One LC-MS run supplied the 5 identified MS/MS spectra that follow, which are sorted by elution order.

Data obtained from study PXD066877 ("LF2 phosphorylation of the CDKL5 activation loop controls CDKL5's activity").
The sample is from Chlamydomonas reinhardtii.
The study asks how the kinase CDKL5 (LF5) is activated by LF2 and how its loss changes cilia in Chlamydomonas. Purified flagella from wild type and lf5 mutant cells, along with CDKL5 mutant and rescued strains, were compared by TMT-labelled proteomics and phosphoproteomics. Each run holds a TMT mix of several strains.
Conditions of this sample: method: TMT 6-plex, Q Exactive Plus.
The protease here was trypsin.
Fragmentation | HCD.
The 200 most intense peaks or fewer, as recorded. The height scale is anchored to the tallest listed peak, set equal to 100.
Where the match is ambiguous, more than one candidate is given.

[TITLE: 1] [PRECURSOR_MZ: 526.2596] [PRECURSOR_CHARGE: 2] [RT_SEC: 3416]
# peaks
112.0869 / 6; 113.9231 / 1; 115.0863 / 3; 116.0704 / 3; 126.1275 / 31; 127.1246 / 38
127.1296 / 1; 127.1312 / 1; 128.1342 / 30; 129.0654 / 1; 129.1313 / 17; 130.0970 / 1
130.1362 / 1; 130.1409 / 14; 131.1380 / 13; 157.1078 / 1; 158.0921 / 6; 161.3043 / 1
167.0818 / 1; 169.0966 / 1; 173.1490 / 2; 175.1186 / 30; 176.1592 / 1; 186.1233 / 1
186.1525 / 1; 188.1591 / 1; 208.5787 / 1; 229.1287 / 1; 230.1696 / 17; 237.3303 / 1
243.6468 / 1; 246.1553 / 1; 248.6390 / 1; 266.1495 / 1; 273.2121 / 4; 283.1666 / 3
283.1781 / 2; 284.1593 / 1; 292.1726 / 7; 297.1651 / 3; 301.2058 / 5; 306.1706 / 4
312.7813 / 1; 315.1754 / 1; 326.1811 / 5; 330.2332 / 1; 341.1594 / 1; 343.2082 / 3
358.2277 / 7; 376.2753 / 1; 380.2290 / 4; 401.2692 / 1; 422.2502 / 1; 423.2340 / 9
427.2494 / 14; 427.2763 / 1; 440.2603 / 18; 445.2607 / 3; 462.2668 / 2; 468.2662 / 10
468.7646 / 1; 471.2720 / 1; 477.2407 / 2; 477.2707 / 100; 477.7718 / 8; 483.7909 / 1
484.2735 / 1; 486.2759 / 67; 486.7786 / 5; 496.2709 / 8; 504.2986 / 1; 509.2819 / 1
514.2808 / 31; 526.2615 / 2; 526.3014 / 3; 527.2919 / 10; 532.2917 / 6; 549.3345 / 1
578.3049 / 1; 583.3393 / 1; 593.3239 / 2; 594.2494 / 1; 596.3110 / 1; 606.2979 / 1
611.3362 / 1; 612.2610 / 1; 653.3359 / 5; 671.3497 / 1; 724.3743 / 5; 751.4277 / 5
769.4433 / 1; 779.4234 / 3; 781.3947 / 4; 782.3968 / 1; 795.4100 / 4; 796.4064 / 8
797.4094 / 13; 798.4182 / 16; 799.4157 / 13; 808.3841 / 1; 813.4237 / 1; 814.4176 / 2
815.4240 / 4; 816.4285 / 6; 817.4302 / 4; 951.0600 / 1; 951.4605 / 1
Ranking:
1. (tmt)-AGSS(ph)PPAR, 0.95
Formula: C38[13C]4H72N12[15N]O16P
Calculated mass: 1050.5062 Da
Cleavages seen: 7 of 7
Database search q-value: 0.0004
Peaks accounted for: 175.1186 y1 +R, 246.1553 y2 +A, 343.2082 y3 +P, 440.2603 y4 +P, 301.2058 b1 +(tmt)-A, 358.2277 b2 +G, 445.2607 b3 +S, 612.2610 b4 +S(ph), 157.1078 y1-H2O, 158.0921 y1-NH3, 229.1287 y2-NH3, 326.1811 y3-NH3, 422.2502 y4-H2O, 423.2340 y4-NH3, 509.2819 y5-H3PO4, 596.3110 y6-H3PO4, 653.3359 y7-H3PO4, 427.2494 b3-H2O, 514.2808 b4-H3PO4, 594.2494 b4-H2O, 611.3362 b5-H3PO4, 779.4234 b7-H3PO4, 273.2121 a1, 330.2332 a2, 477.2707 precursor-H3PO4 2+, 526.2615 precursor 2+, 169.0966 int PA, 266.1495 int PPA, 112.0869 immonium R-NH3, 230.1696 intact tag, 126.1275 reporter ion, 127.1246 reporter ion, 127.1296 reporter ion, 127.1312 reporter ion, 128.1342 reporter ion, 129.1313 reporter ion, 130.1362 reporter ion, 130.1409 reporter ion, 131.1380 reporter ion, 477.7718 precursor-H3PO4 2+ iso1

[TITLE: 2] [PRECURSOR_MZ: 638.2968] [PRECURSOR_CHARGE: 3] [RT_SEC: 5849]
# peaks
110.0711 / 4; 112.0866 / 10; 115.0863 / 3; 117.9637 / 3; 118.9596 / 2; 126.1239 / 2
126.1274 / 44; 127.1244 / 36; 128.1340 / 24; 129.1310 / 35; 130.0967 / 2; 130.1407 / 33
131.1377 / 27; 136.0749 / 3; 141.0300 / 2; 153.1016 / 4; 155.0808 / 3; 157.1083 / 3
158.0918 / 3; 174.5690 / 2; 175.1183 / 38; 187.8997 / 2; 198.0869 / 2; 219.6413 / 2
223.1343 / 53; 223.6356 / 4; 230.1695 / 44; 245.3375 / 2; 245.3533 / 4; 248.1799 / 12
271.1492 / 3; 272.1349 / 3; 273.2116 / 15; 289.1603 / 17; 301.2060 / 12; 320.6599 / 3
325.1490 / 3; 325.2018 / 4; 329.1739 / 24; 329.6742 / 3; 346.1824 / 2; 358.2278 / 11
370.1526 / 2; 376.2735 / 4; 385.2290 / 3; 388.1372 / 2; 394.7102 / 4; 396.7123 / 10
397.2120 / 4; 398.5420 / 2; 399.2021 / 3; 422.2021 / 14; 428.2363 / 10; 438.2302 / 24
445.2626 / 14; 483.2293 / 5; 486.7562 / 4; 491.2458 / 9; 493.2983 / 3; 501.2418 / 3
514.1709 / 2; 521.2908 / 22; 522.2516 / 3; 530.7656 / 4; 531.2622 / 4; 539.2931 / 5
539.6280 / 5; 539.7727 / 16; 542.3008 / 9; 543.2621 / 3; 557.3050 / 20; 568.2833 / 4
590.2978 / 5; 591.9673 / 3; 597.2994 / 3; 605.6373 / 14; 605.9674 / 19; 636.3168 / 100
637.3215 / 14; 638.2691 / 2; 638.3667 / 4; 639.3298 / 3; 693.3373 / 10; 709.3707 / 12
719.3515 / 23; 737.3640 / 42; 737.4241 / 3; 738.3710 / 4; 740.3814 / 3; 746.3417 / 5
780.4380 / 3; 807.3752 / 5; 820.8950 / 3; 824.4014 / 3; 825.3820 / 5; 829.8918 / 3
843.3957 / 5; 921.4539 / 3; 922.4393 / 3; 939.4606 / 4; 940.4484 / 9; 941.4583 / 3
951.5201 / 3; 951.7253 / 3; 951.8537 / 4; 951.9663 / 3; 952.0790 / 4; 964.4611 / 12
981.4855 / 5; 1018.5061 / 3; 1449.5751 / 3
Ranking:
1. (tmt)-AGYDTPPSGT(ph)PDGGRR, 0.98
Formula: C74[13C]4H123N23[15N]O30P
Calculated mass: 1911.8679 Da
Cleavages seen: 9 of 15
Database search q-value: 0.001
Peaks accounted for: 175.1183 y1 +R, 445.2626 y4 +GGR, 223.1343 y4 2+, 329.1739 y6 2+ +PD, 301.2060 b1 +(tmt)-A, 358.2278 b2 +G, 521.2908 b3 +Y, 636.3168 b4 +D, 737.3640 b5 +T, 1018.5061 b8 +PPS, 157.1083 y1-H2O, 158.0918 y1-NH3, 428.2363 y4-NH3, 543.2621 y5-NH3, 272.1349 y5-NH3 2+, 320.6599 y6-NH3 2+, 740.3814 y7-H3PO4, 399.2021 y8-H3PO4 2+, 981.4855 y10-H3PO4, 491.2458 y10-H3PO4 2+, 539.7727 y11-H3PO4 2+, 590.2978 y12-H3PO4 2+, 719.3515 b5-H2O, 820.8950 b15-H3PO4 2+, 273.2116 a1, 493.2983 a3, 709.3707 a5, 605.6373 precursor-H3PO4 3+, 271.1492 int GGR, 483.2293 int PDGGR, 112.0866 immonium R-NH3, 136.0749 immonium Y, 230.1695 intact tag, 126.1239 reporter ion, 126.1274 reporter ion, 127.1244 reporter ion, 128.1340 reporter ion, 129.1310 reporter ion, 130.1407 reporter ion, 131.1377 reporter ion, 223.6356 y4 2+ iso1, 329.6742 y6 2+ iso1, 605.9674 precursor-H3PO4 3+ iso1, 637.3215 b4 iso1, 738.3710 b5 iso1

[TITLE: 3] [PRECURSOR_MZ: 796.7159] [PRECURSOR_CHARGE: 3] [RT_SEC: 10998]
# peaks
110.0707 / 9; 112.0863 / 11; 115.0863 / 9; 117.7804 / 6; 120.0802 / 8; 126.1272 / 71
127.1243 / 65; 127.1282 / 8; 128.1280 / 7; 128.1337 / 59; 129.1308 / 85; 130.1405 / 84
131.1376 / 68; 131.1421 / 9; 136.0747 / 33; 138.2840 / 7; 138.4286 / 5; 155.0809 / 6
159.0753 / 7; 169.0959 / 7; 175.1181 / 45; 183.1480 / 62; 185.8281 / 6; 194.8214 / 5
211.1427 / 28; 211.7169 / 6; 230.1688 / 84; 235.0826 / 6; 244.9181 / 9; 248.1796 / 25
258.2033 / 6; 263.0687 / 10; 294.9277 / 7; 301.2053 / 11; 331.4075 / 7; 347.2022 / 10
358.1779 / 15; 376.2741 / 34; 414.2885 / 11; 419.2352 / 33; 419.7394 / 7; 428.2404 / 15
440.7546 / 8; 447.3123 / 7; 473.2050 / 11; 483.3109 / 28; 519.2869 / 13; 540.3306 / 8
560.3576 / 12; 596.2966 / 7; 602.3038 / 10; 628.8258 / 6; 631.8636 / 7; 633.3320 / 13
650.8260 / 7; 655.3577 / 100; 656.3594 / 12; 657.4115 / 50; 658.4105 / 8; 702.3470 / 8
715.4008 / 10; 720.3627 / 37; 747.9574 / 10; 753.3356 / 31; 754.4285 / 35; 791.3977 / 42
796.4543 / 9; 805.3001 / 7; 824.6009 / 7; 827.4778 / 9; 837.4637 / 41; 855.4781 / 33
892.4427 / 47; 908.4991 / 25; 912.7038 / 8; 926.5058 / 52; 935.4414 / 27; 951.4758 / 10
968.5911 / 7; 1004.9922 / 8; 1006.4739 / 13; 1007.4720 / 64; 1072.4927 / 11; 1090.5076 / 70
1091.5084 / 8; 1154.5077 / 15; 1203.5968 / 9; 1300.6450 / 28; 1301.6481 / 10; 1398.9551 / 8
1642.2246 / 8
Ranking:
1. (tmt)-AIS(ph)GDVTAPIM(ox)DTASNATATR, 0.99
Formula: C92[13C]4H164N26[15N]O39PS
Calculated mass: 2387.1243 Da
Cleavages seen: 12 of 20
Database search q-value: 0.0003
Peaks accounted for: 175.1181 y1 +R, 347.2022 y3 +AT, 519.2869 y5 +AT, 633.3320 y6 +N, 720.3627 y7 +S, 791.3977 y8 +A, 892.4427 y9 +T, 1007.4720 y10 +D, 1154.5077 y11 +M(ox), 301.2053 b1 +(tmt)-A, 414.2885 b2 +I, 753.3356 b5 +S(ph)GD, 702.3470 y7-H2O, 1090.5076 y11-CH4SO, 1203.5968 y12-CH4SO, 1300.6450 y13-CH4SO, 483.3109 b3-H3PO4, 540.3306 b4-H3PO4, 655.3577 b5-H3PO4, 754.4285 b6-H3PO4, 855.4781 b7-H3PO4, 935.4414 b7-H2O, 926.5058 b8-H3PO4, 1006.4739 b8-H2O, 159.0753 int AS, 169.0959 int AP, 183.1480 int PI-CO, 211.1427 int PI, 263.0687 int M(ox)D, 358.1779 int PIM(ox), 473.2050 int PIM(ox)D, 112.0863 immonium R-NH3, 230.1688 intact tag, 126.1272 reporter ion, 127.1243 reporter ion, 127.1282 reporter ion, 128.1280 reporter ion, 128.1337 reporter ion, 129.1308 reporter ion, 130.1405 reporter ion, 131.1376 reporter ion, 131.1421 reporter ion, 656.3594 b5-H3PO4 iso1, 1091.5084 y11-CH4SO iso1, 1301.6481 y13-CH4SO iso1

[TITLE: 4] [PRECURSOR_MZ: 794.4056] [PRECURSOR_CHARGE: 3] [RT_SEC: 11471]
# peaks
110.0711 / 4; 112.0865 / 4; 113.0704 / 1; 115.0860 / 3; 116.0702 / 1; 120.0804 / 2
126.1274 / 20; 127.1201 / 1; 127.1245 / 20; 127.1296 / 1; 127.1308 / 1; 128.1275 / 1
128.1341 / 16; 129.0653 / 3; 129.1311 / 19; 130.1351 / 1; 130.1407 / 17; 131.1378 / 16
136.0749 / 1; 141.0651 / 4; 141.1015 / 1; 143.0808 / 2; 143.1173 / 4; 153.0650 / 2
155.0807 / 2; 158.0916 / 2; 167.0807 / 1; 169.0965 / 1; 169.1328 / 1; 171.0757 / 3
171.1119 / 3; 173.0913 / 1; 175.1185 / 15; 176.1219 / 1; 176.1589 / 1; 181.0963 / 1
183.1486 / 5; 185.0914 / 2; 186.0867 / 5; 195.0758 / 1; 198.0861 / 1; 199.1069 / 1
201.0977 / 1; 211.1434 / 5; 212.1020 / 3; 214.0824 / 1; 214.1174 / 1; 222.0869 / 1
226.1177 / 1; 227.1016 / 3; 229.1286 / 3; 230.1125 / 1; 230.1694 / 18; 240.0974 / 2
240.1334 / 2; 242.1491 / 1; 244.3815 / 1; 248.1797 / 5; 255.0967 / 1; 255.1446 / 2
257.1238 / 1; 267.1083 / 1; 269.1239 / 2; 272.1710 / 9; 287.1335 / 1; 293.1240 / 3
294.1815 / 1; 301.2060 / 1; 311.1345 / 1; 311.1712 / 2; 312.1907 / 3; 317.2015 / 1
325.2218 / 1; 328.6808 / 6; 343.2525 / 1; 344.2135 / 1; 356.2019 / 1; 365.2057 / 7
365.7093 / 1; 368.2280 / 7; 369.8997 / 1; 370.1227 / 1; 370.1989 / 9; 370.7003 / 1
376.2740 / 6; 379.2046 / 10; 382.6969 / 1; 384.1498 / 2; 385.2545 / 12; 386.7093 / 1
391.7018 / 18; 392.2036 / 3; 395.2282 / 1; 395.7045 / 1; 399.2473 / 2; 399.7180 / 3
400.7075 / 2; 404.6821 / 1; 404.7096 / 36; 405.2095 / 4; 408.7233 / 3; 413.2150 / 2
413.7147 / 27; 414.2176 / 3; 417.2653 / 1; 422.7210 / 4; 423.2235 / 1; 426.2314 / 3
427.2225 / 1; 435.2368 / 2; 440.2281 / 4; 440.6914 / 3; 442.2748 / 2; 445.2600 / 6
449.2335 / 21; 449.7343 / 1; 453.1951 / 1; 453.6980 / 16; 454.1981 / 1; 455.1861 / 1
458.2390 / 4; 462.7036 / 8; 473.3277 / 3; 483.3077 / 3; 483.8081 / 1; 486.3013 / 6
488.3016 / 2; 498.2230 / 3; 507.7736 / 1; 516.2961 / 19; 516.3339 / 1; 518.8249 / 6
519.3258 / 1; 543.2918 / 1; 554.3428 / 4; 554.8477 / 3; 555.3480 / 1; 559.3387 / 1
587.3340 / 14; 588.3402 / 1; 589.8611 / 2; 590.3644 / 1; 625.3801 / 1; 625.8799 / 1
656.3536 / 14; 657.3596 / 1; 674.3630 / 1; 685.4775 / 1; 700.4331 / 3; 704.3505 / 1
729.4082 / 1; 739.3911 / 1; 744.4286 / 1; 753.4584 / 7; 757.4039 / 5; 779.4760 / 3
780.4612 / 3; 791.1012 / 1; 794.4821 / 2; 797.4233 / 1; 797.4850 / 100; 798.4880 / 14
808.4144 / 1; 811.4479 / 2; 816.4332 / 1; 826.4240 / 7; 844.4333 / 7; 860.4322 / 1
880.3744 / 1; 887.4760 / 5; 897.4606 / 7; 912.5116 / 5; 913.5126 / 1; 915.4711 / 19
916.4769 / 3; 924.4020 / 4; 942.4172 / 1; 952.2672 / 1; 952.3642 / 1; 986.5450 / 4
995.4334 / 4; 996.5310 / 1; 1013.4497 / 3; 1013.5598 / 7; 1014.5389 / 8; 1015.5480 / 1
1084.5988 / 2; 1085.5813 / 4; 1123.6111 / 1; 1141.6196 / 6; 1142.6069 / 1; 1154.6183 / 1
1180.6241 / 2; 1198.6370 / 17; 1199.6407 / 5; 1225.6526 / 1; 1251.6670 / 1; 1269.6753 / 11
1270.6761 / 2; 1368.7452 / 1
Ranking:
1. (tmt)-GGTAAS(ph)TSAVAGGATDPLTTPLR, 0.95
Formula: C94[13C]4H167N27[15N]O38P
Calculated mass: 2380.1838 Da
Cleavages seen: 18 of 22
Peaks accounted for: 175.1185 y1 +R, 385.2545 y3 +PL, 486.3013 y4 +T, 294.1815 y5 2+ +T, 700.4331 y6 +L, 797.4850 y7 +P, 399.2473 y7 2+, 912.5116 y8 +D, 1013.5598 y9 +T, 1084.5988 y10 +A, 1141.6196 y11 +G, 1198.6370 y12 +G, 1269.6753 y13 +A, 1368.7452 y14 +V, 344.2135 b2 +(tmt)-GG, 445.2600 b3 +T, 516.2961 b4 +A, 587.3340 b5 +A, 942.4172 b8 +S(ph)TS, 1013.4497 b9 +A, 158.0916 y1-NH3, 368.2280 y3-NH3, 779.4760 y7-H2O, 780.4612 y7-NH3, 996.5310 y9-NH3, 1123.6111 y11-H2O, 1180.6241 y12-H2O, 1251.6670 y13-H2O, 656.3536 b6-H3PO4, 757.4039 b7-H3PO4, 844.4333 b8-H3PO4, 924.4020 b8-H2O, 915.4711 b9-H3PO4, 995.4334 b9-H2O, 1014.5389 b10-H3PO4, 1085.5813 b11-H3PO4, 1142.6069 b12-H3PO4, 417.2653 a3, 488.3016 a4, 559.3387 a5, 115.0860 int AA-CO, 129.0653 int AG, 143.0808 int AA, 143.1173 int AV-CO, 155.0807 int TA-H2O, 171.1119 int AV, 173.0913 int TA, 181.0963 int TP-H2O, 183.1486 int PL-CO, 186.0867 int AGG, 199.1069 int TP, 211.1434 int PL, 212.1020 int GTA-H2O, 230.1125 int GTA, 242.1491 int AVA, 257.1238 int AGGA, 287.1335 int GGAT, 312.1907 int PLT, 112.0865 immonium R-NH3, 230.1694 intact tag, 126.1274 reporter ion, 127.1201 reporter ion, 127.1245 reporter ion, 127.1296 reporter ion, 127.1308 reporter ion, 128.1275 reporter ion, 128.1341 reporter ion, 129.1311 reporter ion, 130.1351 reporter ion, 130.1407 reporter ion, 131.1378 reporter ion, 176.1219 y1 iso1, 588.3402 b5 iso1, 657.3596 b6-H3PO4 iso1, 798.4880 y7 iso1, 913.5126 y8 iso1, 916.4769 b9-H3PO4 iso1, 1015.5480 b10-H3PO4 iso1, 1199.6407 y12 iso1, 1270.6761 y13 iso1

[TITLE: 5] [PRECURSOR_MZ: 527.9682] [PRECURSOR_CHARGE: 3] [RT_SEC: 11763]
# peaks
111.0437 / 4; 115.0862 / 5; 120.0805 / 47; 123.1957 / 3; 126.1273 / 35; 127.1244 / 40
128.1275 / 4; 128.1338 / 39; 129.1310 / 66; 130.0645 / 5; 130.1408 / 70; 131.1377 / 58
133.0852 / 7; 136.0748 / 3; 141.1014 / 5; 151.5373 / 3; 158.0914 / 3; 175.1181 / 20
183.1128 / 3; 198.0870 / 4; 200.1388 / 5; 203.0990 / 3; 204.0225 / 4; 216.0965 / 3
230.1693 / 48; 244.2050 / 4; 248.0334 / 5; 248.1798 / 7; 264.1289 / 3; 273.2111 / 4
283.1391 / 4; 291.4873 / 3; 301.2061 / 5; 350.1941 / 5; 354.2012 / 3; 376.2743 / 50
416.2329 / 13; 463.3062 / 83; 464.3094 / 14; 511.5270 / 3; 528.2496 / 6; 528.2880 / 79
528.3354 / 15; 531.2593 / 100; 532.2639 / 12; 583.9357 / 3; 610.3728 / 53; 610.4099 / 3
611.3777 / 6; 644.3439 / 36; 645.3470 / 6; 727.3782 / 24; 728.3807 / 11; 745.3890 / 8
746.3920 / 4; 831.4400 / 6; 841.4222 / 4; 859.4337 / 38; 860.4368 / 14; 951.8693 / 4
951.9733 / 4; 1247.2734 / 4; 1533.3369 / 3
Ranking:
1. (tmt)-ADDLTNLFSK(tmt), 0.99
Formula: C65[13C]8H118N14[15N]2O22
Calculated mass: 1580.8816 Da
Cleavages seen: 9 of 9
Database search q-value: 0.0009
Peaks accounted for: 376.2743 y1 +K(tmt), 463.3062 y2 +S, 610.3728 y3 +F, 301.2061 b1 +(tmt)-A, 416.2329 b2 +D, 531.2593 b3 +D, 644.3439 b4 +L, 745.3890 b5 +T, 859.4337 b6 +N, 727.3782 b5-H2O, 841.4222 b6-H2O, 273.2111 a1, 831.4400 a6, 198.0870 int TN-H2O, 216.0965 int TN, 120.0805 immonium F, 230.1693 intact tag, 126.1273 reporter ion, 127.1244 reporter ion, 128.1275 reporter ion, 128.1338 reporter ion, 129.1310 reporter ion, 130.1408 reporter ion, 131.1377 reporter ion, 464.3094 y2 iso1, 532.2639 b3 iso1, 611.3777 y3 iso1, 645.3470 b4 iso1, 728.3807 b5-H2O iso1, 746.3920 b5 iso1, 860.4368 b6 iso1